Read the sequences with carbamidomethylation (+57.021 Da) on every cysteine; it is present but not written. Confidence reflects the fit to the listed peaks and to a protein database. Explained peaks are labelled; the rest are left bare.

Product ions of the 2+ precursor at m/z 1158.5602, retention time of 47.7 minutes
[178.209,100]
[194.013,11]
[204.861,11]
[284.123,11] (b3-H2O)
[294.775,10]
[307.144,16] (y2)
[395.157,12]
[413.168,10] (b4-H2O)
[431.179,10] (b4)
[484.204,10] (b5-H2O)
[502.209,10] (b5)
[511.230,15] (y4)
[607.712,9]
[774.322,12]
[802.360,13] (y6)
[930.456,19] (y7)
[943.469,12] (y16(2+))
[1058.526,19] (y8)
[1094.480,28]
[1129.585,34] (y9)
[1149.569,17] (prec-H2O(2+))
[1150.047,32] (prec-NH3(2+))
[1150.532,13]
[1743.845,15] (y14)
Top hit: EATEAANCNLLAKKQYGFCK - 0.90
Bonds covered: 9 of 19
Stretches of unproven order: E1-E4, N7-L11, Q15-Y16, G17-F18, C19-K20

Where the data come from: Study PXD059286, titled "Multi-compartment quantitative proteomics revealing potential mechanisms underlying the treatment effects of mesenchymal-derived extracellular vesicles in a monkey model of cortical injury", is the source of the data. The specimen is from Macaca mulatta. Experimental condition: material: depleted plasma; health: cortical injury of primary motor cortex; time: 14 days after injury (before second infusion). Cleavage enzyme: trypsin. Tandem mass spectra were obtained on Orbitrap Fusion Lumos by means of HCD fragmentation.